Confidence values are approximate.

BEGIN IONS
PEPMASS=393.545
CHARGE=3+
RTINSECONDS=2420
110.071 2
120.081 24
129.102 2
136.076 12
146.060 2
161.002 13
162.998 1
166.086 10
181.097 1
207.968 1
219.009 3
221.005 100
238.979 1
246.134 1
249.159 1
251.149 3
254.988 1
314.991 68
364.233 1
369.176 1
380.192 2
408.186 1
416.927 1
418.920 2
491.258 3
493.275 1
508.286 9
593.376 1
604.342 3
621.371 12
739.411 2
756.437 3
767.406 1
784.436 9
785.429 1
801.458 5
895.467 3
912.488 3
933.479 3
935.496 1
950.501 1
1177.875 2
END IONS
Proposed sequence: KEIHLYQTF 99%
Mods: none
Bonds covered: 5 of 8
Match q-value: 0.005
Protein match: Cytokine receptor common subunit gamma (IL2RG, P31785)
Residues: 120-128
Species: Homo sapiens
Residues the ladder does not order: K1-H4
Ion assignments:
110.071 imm. H
120.081 imm. F
136.076 imm. Y
166.086 y1
246.134 b4-17^2
364.233 internal IHL
380.192 internal EIH
491.258 b4-17
493.275 internal EIHL
508.286 b4
593.376 a5
604.342 b5-17
621.371 b5
756.437 a6
767.406 b6-17
784.436 b6
895.467 b7-17
912.488 b7

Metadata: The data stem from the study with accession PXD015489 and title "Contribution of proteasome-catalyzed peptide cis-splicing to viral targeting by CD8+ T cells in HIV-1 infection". The sample originates from Homo sapiens. The workflow contained no protease digestion step. The spectra were recorded on Orbitrap Fusion Lumos.